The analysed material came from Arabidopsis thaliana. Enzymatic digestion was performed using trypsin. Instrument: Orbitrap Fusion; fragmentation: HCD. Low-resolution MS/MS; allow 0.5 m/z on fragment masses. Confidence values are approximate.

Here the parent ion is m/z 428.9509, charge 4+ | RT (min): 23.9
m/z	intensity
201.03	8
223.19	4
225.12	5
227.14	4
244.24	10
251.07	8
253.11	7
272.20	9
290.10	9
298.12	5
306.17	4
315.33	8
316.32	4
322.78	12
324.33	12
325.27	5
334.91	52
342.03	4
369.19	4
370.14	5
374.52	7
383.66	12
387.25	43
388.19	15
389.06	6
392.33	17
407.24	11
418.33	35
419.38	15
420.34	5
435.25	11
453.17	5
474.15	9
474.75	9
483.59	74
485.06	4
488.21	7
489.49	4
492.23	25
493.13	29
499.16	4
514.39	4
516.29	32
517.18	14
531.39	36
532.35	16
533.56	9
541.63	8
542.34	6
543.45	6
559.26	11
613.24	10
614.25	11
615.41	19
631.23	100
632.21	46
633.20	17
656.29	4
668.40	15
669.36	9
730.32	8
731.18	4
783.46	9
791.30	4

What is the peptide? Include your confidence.
1. RDDEDVEADHLKDR | secure, 99%

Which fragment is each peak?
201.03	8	unknown
223.19	4	unknown
225.12	5	unknown
227.14	4	unknown
244.24	10	a2+
251.07	8	unknown
253.11	7	unknown
272.20	9	b2+
290.10	9	y2+
298.12	5	unknown
306.17	4	unknown
315.33	8	unknown
316.32	4	unknown
322.78	12	unknown
324.33	12	unknown
325.27	5	unknown
334.91	52	y5++
342.03	4	unknown
369.19	4	b3-H2O+
370.14	5	unknown
374.52	7	unknown
383.66	12	unknown
387.25	43	b3+
388.19	15	b3+ isotope
389.06	6	unknown
392.33	17	y6++
407.24	11	unknown
418.33	35	y3+
419.38	15	unknown
420.34	5	unknown
435.25	11	unknown
453.17	5	unknown
474.15	9	unknown
474.75	9	unknown
483.59	74	unknown
485.06	4	unknown
488.21	7	unknown
489.49	4	unknown
492.23	25	y8++
493.13	29	unknown
499.16	4	unknown
514.39	4	unknown
516.29	32	b4+
517.18	14	b4+ isotope
531.39	36	y4+
532.35	16	y4+ isotope
533.56	9	unknown
541.63	8	unknown
542.34	6	unknown
543.45	6	unknown
559.26	11	unknown
613.24	10	b5-H2O+
614.25	11	b5-NH3+
615.41	19	unknown
631.23	100	b5+
632.21	46	b5+ isotope
633.20	17	unknown
656.29	4	unknown
668.40	15	y5+
669.36	9	y5+ isotope
730.32	8	b6+
731.18	4	b6+ isotope
783.46	9	y6+
791.30	4	unknown

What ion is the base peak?
The ion at m/z 631.23 is b5+, corresponding to the first 5 residues (RDDED), charge 1+.

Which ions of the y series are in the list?
y2, y3, y4, y5, y6 and y8.